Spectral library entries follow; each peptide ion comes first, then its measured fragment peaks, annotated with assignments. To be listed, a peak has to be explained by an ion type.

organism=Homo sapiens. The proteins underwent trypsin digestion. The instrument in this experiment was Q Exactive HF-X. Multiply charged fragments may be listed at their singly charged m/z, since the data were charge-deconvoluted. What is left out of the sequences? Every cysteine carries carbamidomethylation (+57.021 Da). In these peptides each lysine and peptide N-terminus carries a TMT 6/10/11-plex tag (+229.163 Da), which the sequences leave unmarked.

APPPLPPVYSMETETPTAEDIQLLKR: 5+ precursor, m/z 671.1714
- {1512.896, 100%} (y11)
- {705.451, 44%} (b5)
- {1415.843, 37%} (y10)
- {1314.796, 30%} (y9)
- {230.170, 26%} (whole tag)
- {405.250, 24%} (int. PPPL)
- {301.207, 23%} (b1)
- {999.688, 23%} (y6)
- {398.260, 18%} (b2)
- {136.076, 12%} (immonium Y)
- {677.455, 12%} (a5)
- {1613.943, 11%} (y12)
- {1243.758, 11%} (y8)
- {175.119, 10%} (y1)
- {294.181, 9%} (int. PPV)
- {102.055, 9%} (immonium E)
- {1494.882, 9%} (y11-H2O)
- {197.129, 9%} (int. PV)
- {169.134, 8%} (int. PV-CO)
- {1114.715, 7%} (y7)
- {592.365, 7%} (b4)
- {457.244, 6%} (int. PPVY)
- {1844.033, 6%} (y14)
- {544.277, 5%} (int. PPVYS)
Conf.: confident

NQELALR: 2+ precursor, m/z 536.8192
- {1072.631, 100%} (prec)
- {230.170, 64%} (whole tag)
- {175.119, 62%} (y1)
- {601.314, 22%} (b3)
- {785.435, 20%} (b5)
- {714.398, 15%} (b4)
- {158.092, 13%} (y1-NH3)
- {472.324, 9%} (y4)
- {271.176, 9%} (y2-NH3)
- {112.087, 7%} (immonium R-NH3)
- {344.212, 5%} (b1)
- {101.071, 5%} (immonium Q)
- {102.055, 5%} (immonium E)
- {472.272, 5%} (b2)
- {288.203, 4%} (y2)
Conf.: confident